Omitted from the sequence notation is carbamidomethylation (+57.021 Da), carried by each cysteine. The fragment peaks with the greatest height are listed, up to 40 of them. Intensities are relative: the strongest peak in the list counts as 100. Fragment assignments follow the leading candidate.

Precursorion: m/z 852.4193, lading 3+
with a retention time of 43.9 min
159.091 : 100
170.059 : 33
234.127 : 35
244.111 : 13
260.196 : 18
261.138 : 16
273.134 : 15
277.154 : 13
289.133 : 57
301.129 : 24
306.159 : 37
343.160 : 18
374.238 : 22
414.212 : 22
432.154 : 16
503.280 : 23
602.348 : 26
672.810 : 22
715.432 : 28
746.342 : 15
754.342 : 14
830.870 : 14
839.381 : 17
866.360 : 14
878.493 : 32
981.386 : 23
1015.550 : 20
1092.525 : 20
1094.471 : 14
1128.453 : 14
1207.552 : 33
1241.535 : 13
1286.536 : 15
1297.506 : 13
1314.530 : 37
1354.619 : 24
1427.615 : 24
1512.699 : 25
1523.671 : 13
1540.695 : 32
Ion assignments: 159.091 (immonium W) | 260.196 (y2) | 273.134 (HY-CO internal) | 277.154 (YI internal) | 301.129 (HY internal) | 306.159 (a2) | 343.160 (VEN internal) | 374.238 (y3) | 414.212 (IHY internal) | 503.280 (y4) | 602.348 (y5) | 715.432 (y6) | 830.870 (b13-NH3^2+) | 839.381 (b13^2+) | 878.493 (y7) | 1015.550 (y8) | 1286.536 (a10) | 1297.506 (b10-NH3) | 1314.530 (b10) | 1427.615 (b11) | 1512.699 (a12) | 1523.671 (b12-NH3) | 1540.695 (b12)
Ranked matches: {"WFDYSTDRNEIIHYIVENLK": "probable"}
Modifications: none
Share of listed intensity explained: 61%
Cleavages seen: 9 of 19
Taxon: Flavobacterium johnsoniae

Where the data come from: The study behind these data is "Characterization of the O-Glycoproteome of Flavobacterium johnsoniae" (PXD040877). This one is from Flavobacterium johnsoniae UW101. Conditions of this sample: strain: UW101; material: soluble fraction; extract: SDS-PAGE gel bands, trypsin digest. Digestion enzyme: trypsin. Instrument | Orbitrap Fusion Lumos.